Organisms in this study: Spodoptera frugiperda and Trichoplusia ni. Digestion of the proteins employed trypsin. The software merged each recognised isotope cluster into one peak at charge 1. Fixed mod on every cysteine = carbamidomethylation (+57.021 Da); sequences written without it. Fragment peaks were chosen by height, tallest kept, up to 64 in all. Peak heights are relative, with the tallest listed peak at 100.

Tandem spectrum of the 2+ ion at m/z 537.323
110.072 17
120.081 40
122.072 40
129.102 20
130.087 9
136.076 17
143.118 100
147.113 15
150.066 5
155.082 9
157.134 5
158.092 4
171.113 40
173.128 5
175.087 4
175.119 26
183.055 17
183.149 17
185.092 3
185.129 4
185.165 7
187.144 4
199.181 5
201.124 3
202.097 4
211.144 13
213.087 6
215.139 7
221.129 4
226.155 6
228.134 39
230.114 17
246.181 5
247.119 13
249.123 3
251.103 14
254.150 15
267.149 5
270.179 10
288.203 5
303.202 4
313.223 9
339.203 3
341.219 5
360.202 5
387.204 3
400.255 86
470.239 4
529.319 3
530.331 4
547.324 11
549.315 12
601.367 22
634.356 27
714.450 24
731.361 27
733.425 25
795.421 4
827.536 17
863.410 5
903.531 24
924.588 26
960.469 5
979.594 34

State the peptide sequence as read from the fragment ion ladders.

The precursor sits at m/z 537.323 with charge 2+, so the neutral mass is 1072.631 Da.

y ions, from the C-terminus, starting at water plus a proton (19.018):
y1 147.113: +128.095 = K
y2 246.181: +99.068 = V
y3 303.202: +57.021 = G
y4 400.255: +97.053 = P
y5 547.324: +147.069 = F
y6 634.356: +87.032 = S
y7 733.425: +99.069 = V
y9 903.531: +170.106 = a gap that could be A + V, or G + L/I
Remaining mass between the last y ion and MH+: 170.11 = a gap that could be A + V, or G + L/I

b ladder as read from the N-terminus, with a proton (1.007) as the base:
b2 171.113: +170.106 = a gap that could be A + V, or G + L/I
b3 228.134: +57.021 = G
b4 341.219: +113.085 = L/I

Sequence with mass gaps: <gap 170.106>GLVSFPGVK. Each L may be isoleucine.

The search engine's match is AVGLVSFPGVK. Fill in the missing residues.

The gap of 170.106 is AV, calculated 170.106.
Calculated mass 1072.628 Da; observed 1072.631 Da.

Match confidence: near certain, 99%
Explained peaks: 143.118 (a2), 400.255 (y4), 171.113 (b2), 120.081 (immonium F), 228.134 (b3), 634.356 (y6), 733.425 (y7), 903.531 (y9), 129.102 (y1-H2O), 254.150 (internal PGV), 147.113 (y1), 547.324 (y5), 270.179 (internal VGL), 313.223 (a4), 130.087 (y1-NH3), 155.082 (internal PG), 341.219 (b4), 246.181 (y2), 303.202 (y3)